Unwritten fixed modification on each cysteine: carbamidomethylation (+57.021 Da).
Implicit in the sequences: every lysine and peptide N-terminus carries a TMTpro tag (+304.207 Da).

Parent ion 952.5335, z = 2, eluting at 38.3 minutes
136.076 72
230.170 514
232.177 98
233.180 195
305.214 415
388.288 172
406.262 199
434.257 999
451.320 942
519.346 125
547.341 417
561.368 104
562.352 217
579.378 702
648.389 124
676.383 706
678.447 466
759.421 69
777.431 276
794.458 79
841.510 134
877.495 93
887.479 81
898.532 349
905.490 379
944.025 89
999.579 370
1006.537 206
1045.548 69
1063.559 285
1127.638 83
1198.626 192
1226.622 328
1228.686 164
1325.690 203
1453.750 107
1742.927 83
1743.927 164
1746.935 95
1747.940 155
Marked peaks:
m/z 451.320: y1
m/z 579.378: y2
m/z 678.447: y3
m/z 841.510: y4
m/z 898.532: y5
m/z 999.579: y6
m/z 1127.638: y7
m/z 1228.686: y8
m/z 434.257: b1
m/z 547.341: b2
m/z 676.383: b3
m/z 777.431: b4
m/z 905.490: b5
m/z 1006.537: b6
m/z 1063.559: b7
m/z 1226.622: b8
m/z 1325.690: b9
m/z 1453.750: b10
m/z 561.368: y2-H2O
m/z 562.352: y2-NH3
m/z 759.421: b4-H2O
m/z 887.479: b5-H2O
m/z 1045.548: b7-H2O
m/z 406.262: a1
m/z 519.346: a2
m/z 648.389: a3
m/z 877.495: a5
m/z 1198.626: a8
m/z 944.025: prec-NH3 2+
m/z 136.076: Imm-Y
m/z 305.214: cleaved tag
Shortlist:
- ELETQTGYVQK (confidence 99%)
Elemental formula: C72[13C]14H140N16[15N]4O27; Theoretical neutral mass: 1903.0548 Da; Bonds covered: 10 of 10; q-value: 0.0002; Protein match: Janus kinase and microtubule interacting protein 2 (Jakmip2, A0A0G2JT21); Protein's organism: Rattus norvegicus; Precursor neutral mass: 1903.052 Da; Order not fixed by the main ion series: none

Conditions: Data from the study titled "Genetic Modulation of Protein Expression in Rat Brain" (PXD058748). Biological source: Rattus norvegicus. Conditions of this sample: material: whole brain. Proteolysis was carried out with trypsin. Fragmentation by HCD; spectra measured on Orbitrap Fusion.